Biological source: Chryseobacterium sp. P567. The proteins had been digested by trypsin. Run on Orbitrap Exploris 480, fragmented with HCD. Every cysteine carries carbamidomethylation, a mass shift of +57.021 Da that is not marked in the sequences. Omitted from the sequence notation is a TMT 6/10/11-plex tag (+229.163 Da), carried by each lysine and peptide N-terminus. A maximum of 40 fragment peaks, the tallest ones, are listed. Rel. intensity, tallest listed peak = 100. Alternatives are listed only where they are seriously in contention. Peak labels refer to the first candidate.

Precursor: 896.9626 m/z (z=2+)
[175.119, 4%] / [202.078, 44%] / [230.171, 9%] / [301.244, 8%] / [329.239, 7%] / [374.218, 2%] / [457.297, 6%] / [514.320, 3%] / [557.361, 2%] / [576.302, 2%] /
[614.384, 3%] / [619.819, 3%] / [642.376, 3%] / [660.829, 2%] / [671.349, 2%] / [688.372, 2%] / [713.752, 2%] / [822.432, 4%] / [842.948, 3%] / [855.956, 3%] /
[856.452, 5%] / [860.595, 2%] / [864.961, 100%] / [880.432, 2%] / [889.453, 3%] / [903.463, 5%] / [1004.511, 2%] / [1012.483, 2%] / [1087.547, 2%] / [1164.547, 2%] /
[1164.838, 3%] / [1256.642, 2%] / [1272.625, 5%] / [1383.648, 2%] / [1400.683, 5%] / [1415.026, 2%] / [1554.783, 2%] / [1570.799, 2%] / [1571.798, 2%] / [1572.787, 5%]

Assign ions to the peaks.
175.119 -> y1 +R | 374.218 -> y3 +AQ | 688.372 -> y6 +NTV | 903.463 -> y9 +SGA | 1004.511 -> y10 +T | 329.239 -> b1 +V | 457.297 -> b2 +Q | 514.320 -> b3 +G | 642.376 -> b4 +Q | 671.349 -> y6-NH3 | 1272.625 -> y13-CH4SO | 1400.683 -> y14-CH4SO | 1087.547 -> b9-H2O | 1256.642 -> b11-CH4SO | 301.244 -> a1 | 614.384 -> a4 | 864.961 -> prec-CH4SO^2 | 230.171 -> tag ion

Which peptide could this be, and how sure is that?
VQGQM(+15.99)TSGANTVAQR, 0.99

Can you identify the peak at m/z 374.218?
The signal at m/z 374.218 is annotated y3: the last 3 residues (AQR), charge 1+.